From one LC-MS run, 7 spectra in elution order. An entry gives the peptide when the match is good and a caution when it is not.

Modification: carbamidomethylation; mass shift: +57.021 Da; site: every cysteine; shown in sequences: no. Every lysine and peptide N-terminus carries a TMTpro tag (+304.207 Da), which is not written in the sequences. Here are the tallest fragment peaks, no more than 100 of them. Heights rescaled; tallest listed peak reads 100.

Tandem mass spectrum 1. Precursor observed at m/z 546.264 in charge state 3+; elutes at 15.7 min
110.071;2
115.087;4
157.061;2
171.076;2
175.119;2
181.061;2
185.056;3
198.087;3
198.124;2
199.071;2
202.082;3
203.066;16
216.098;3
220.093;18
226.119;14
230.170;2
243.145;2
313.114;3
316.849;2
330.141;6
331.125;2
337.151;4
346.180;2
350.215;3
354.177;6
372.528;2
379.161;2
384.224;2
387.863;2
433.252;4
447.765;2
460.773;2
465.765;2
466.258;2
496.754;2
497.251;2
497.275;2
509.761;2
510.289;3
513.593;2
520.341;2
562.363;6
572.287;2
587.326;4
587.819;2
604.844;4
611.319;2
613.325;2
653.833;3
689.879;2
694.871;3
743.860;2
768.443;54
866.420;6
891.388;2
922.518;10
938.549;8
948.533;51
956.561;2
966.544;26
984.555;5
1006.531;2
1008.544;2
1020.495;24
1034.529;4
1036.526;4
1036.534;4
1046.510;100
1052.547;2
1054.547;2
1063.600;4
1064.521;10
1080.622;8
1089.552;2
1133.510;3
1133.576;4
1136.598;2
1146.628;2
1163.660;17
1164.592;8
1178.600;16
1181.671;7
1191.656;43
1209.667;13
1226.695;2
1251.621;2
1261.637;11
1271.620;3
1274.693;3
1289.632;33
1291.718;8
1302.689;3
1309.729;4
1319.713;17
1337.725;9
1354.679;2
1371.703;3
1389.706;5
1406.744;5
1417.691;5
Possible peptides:
1) TRHS(ph)PTPQQSN: 0.99
Modified residues: phosphorylation on S4
Chemical formula: C58[13C]7H107N20[15N]2O25P
Protein: Serine/arginine repetitive matrix protein 1 (Srrm1, Q52KI8)
Stretches of unproven order: T1-R2, P5-T6, P7-Q8, S10-N11
What each peak is: H immonium at 110.071; int. QS-H2O at 198.087; int. PQ-CO at 198.124; y2-H2O at 202.082; y2-NH3 at 203.066; int. QS at 216.098; y2 at 220.093; int. PQ at 226.119; y3-H2O at 330.141; y3-NH3 at 331.125; b3(2+) at 350.215; int. PQQ at 354.177; b5-H3PO4(2+) at 433.252; b2 at 562.363; b7-H2O(2+) at 572.287; b10-H2O(2+) at 743.860; b4-H3PO4 at 768.443; b4 at 866.420; b6-H3PO4 at 966.544; a6 at 1036.526; b6-H2O at 1046.510; b7-H3PO4 at 1063.600; b6 at 1064.521; b8-H3PO4 at 1191.656; a8 at 1261.637; b8-H2O at 1271.620; b8 at 1289.632; b9-H3PO4 at 1319.713; b10-H3PO4 at 1406.744; b9 at 1417.691

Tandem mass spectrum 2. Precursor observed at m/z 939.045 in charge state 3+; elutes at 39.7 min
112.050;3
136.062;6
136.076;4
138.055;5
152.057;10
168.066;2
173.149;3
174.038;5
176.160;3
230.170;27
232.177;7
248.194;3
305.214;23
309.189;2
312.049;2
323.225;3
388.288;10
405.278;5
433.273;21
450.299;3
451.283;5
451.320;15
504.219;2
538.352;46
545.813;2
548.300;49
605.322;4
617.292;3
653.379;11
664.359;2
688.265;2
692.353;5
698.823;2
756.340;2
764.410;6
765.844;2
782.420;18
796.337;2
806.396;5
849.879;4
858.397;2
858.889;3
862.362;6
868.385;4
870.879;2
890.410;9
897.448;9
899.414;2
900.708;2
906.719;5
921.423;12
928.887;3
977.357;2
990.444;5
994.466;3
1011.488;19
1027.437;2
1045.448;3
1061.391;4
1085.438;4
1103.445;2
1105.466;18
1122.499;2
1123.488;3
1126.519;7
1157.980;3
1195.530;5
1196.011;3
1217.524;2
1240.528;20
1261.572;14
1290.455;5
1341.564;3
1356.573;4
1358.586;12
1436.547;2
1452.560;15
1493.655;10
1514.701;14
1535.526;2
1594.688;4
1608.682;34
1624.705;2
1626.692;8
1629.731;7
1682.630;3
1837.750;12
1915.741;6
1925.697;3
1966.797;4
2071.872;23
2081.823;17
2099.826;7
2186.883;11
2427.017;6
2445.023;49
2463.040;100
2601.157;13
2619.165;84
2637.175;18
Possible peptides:
1) QN(deam)GS(ph)NDSDRY(ph)SDNDEDSK: 0.90
Modified residues: deamidation on N2, phosphorylation on S4 and phosphorylation on Y10
Chemical formula: C93[13C]14H167N27[15N]4O53P2
Protein: Lamina-associated polypeptide 2, isoforms beta/delta/epsilon/gamma (Tmpo, Q61029)
Stretches of unproven order: S4-S11
What each peak is: Y immonium at 136.076; cleaved tag at 305.214; a1 at 405.278; b1 at 433.273; y1 at 451.320; y2 at 538.352; b2 at 548.300; b3 at 605.322; y3 at 653.379; y4-H2O at 764.410; y4 at 782.420; y5 at 897.448; b7-H3PO4 at 990.444; y6-NH3 at 994.466; y6 at 1011.488; y16-H3PO4(2+) at 1085.438; b8-H3PO4 at 1105.466; y7 at 1126.519; y8-H2O at 1195.530; b9-H3PO4 at 1261.572

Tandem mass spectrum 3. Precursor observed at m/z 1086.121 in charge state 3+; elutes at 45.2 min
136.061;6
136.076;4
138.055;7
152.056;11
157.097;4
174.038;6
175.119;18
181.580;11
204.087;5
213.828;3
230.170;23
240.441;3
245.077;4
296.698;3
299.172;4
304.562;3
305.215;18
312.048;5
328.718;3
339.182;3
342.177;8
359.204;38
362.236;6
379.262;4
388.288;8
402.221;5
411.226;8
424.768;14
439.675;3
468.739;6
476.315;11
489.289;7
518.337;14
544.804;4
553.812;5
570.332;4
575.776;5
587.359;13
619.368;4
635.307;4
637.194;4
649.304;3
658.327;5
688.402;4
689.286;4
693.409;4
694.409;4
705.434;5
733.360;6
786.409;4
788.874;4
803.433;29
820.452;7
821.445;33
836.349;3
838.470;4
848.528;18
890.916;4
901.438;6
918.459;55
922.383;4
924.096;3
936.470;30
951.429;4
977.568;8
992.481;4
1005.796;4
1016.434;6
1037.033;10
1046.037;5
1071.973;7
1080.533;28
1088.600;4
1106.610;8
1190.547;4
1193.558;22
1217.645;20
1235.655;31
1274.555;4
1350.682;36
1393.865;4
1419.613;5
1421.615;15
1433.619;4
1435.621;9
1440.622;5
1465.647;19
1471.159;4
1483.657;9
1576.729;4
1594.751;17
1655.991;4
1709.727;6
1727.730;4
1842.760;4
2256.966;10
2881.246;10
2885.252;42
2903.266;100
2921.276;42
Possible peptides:
1) GRSTDDY(ph)S(ph)EADEDDEEEGKPSR as its M+1 isotope: 0.95
Modified residues: phosphorylation on Y7 and phosphorylation on S8
Chemical formula: C113[13C]14H199N31[15N]4O60P2
Protein: Remodeling and spacing factor 1 (Rsf1, E9PWW9)
Stretches of unproven order: S3-D5, Y7-E9, A10-D11, G18-K19, P20-S21
What each peak is: Y immonium at 136.076; y1 at 175.119; int. DE at 245.077; cleaved tag at 305.215; y3-NH3 at 342.177; y3 at 359.204; b1 at 362.236; b5-H2O(2+) at 402.221; b5(2+) at 411.226; y5(2+) at 424.768; b6(2+) at 468.739; y6(2+) at 489.289; b2 at 518.337; y7-H2O(2+) at 544.804; y7(2+) at 553.812; b3-H2O at 587.359; b4-H2O at 688.402; b9-H3PO4(2+) at 689.286; y10(2+) at 733.360; y11-H2O(2+) at 788.874; b5-H2O at 803.433; b5 at 821.445; y5 at 848.528; y13(2+) at 890.916; b6-H2O at 918.459; b6 at 936.470; y6 at 977.568; y7-H2O at 1088.600; y7 at 1106.610; y8-H2O at 1217.645; y8 at 1235.655; y9 at 1350.682; y11-H2O at 1576.729; y11 at 1594.751

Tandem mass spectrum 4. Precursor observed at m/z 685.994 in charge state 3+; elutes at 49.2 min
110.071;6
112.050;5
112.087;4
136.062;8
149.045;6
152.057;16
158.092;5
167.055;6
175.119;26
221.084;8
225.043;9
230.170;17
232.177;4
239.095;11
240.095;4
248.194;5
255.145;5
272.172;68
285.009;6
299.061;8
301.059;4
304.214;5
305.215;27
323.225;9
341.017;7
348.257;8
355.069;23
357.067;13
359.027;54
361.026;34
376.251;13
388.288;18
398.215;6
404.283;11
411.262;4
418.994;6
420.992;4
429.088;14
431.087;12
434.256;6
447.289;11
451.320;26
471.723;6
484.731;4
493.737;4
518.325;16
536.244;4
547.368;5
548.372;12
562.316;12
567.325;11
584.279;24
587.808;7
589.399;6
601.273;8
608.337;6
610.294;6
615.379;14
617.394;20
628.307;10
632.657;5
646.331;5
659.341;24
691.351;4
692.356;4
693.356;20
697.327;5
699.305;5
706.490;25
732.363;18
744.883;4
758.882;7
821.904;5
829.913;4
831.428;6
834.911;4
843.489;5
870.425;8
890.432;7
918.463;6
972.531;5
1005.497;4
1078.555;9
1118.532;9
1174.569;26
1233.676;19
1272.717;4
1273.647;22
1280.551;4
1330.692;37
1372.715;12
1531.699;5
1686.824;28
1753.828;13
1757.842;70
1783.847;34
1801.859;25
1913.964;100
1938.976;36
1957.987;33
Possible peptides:
1) VNVPEESRN(deam)GET(ph)SPR: 0.85
2) other: 0.15
Modified residues: deamidation on N9 and phosphorylation on T12
Chemical formula: C75[13C]7H136N23[15N]2O34P
Protein: Gamma-adducin (Add3, Q9QYB5)
Stretches of unproven order: P4-E5, S7-R8, G10-E11, T12-S13
What each peak is: R-NH3 immonium at 112.087; y1-NH3 at 158.092; y1 at 175.119; y2-NH3 at 255.145; y2 at 272.172; cleaved tag at 305.215; b1 at 404.283; y9-H3PO4(2+) at 493.737; b2 at 518.325; a3 at 589.399; b8(2+) at 608.337; b3 at 617.394; y6-H3PO4 at 628.307; b11(2+) at 758.882; b5 at 843.489; b6 at 972.531; b9 at 1330.692; b13-H3PO4 at 1686.824

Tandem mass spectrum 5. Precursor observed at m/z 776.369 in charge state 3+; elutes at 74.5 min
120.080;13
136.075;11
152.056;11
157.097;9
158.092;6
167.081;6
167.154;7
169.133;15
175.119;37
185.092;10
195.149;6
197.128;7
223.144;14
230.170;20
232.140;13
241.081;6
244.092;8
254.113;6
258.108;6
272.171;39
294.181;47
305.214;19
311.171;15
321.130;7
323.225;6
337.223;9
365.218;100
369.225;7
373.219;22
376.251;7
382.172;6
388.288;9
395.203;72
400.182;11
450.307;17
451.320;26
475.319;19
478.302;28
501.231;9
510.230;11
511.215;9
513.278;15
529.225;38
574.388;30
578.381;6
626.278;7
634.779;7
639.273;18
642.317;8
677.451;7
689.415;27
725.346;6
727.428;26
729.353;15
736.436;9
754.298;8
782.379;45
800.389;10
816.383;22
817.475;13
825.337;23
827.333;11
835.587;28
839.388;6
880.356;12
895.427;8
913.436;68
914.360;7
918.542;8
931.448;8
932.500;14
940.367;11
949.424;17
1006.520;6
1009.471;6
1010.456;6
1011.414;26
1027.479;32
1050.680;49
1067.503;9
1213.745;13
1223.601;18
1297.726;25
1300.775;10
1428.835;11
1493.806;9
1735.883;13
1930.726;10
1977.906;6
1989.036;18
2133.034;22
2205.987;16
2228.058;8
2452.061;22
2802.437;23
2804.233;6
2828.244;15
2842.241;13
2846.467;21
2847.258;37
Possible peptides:
1) LGVDQDGTAN(deam)GLPS(ph)GEGTPR as its M+1 isotope: 0.85
2) other: 0.15
Modified residues: deamidation on N10 and phosphorylation on S14
Chemical formula: C87[13C]7H154N25[15N]2O39P
Protein: Bromodomain and WD repeat-containing protein 1 (Brwd1, Q921C3)
Stretches of unproven order: L1-G2, G7-L12, P13-G17
What each peak is: y1-NH3 at 158.092; y1 at 175.119; y2 at 272.171; cleaved tag at 305.214; y3 at 373.219; b2 at 475.319; b3 at 574.388; b4 at 689.415; y8-H3PO4 at 782.379; b5 at 817.475; y8 at 880.356; b6 at 932.500; y11-H3PO4 at 1067.503

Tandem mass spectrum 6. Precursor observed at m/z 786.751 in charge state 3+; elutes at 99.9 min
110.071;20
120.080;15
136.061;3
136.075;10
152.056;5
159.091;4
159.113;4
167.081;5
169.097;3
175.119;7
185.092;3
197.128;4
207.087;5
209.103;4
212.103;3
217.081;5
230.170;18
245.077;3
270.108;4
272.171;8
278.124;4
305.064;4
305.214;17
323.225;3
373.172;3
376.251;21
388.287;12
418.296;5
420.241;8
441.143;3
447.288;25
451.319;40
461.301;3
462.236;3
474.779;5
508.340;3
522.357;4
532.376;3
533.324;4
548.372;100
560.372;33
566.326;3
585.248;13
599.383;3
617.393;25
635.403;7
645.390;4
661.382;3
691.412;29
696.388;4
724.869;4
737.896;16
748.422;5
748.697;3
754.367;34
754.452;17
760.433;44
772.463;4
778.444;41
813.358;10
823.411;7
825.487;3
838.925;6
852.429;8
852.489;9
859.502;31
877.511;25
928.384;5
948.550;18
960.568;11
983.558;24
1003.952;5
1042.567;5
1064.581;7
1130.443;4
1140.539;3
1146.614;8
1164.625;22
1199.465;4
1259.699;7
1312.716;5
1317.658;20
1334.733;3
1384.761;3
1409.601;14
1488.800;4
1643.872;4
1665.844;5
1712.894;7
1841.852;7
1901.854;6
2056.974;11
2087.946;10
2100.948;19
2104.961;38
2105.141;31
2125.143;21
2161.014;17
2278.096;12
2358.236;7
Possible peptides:
1) AALMSVADTLGTAHS(ph)PK: 0.95
Modified residues: phosphorylation on S15
Chemical formula: C87[13C]14H171N22[15N]4O33PS
Protein: Probable E3 ubiquitin-protein ligase IRF2BPL (Irf2bpl, Q8K3X4)
Stretches of unproven order: D8-T9, L10-G11
What each peak is: H immonium at 110.071; int. AH at 209.103; int. DT at 217.081; int. HS(ph) at 305.064; cleaved tag at 305.214; int. SVAD at 373.172; b1 at 376.251; b2 at 447.288; y1 at 451.319; y5(2+) at 462.236; a3 at 532.376; y2 at 548.372; b3 at 560.372; y3-H3PO4 at 617.393; b4 at 691.412; y4-H3PO4 at 754.452; b5-H2O at 760.433; b5 at 778.444; y5-H3PO4 at 825.487; y4 at 852.429; b6-H2O at 859.502; b6 at 877.511; b7 at 948.550; y7-H3PO4 at 983.558; b9-H2O at 1146.614; b9 at 1164.625; b10-H2O at 1259.699; y10-H3PO4 at 1312.716; b11 at 1334.733; b13-H2O at 1488.800; b14 at 1643.872; b15-H3PO4 at 1712.894; prec at 2358.236

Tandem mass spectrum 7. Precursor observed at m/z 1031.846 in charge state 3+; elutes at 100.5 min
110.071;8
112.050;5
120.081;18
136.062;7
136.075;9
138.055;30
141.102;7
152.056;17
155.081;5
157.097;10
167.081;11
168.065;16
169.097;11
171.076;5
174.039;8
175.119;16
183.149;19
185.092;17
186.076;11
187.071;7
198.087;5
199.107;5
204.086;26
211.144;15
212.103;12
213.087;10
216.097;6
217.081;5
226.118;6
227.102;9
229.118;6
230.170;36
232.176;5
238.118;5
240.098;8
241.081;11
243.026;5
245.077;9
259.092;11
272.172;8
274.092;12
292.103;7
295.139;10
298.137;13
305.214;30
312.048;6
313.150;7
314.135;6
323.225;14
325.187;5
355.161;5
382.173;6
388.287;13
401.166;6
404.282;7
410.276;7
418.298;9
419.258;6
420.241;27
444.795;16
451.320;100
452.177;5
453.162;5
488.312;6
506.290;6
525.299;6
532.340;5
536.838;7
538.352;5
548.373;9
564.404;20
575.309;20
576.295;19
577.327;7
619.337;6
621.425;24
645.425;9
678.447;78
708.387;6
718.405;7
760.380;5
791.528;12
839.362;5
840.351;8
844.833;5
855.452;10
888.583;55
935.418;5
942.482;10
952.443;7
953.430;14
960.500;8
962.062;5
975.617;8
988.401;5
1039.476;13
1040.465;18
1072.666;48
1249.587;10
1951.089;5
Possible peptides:
1) N(deam)SS(ph)PSISPNTSFASDGSPSPLGGIK: 0.50
2) NSS(ph)PSISPN(deam)TSFASDGSPSPLGGIK: 0.35
Protein: 5'-3' exoribonuclease 2 (Xrn2, Q9DBR1)
What each peak is (first sequence): F immonium at 120.081; int. PNT-H2O at 295.139; cleaved tag at 305.214; int. PNT at 313.150; int. PLGG at 325.187; b1 at 420.241; y6(2+) at 444.795; y1 at 451.320; y7(2+) at 488.312; y8(2+) at 536.838; y2 at 564.404; b3-H3PO4 at 576.295; y3 at 621.425; y4 at 678.447; b5-H3PO4 at 760.380; y5 at 791.528; b5-H2O at 840.351; y6 at 888.583; b6-H2O at 953.430; b7-H3PO4 at 960.500; y7 at 975.617; b7-H2O at 1040.465; y8 at 1072.666

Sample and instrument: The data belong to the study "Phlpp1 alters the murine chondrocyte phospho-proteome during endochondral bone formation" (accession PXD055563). The biological material was derived from Mus musculus. Sample details: material: chondrocytes; extract: phosphopeptide enriched (Fe-NTA); fraction: 10. Enzyme: trypsin. The mass spectrometer used for acquisition was Orbitrap Fusion Lumos.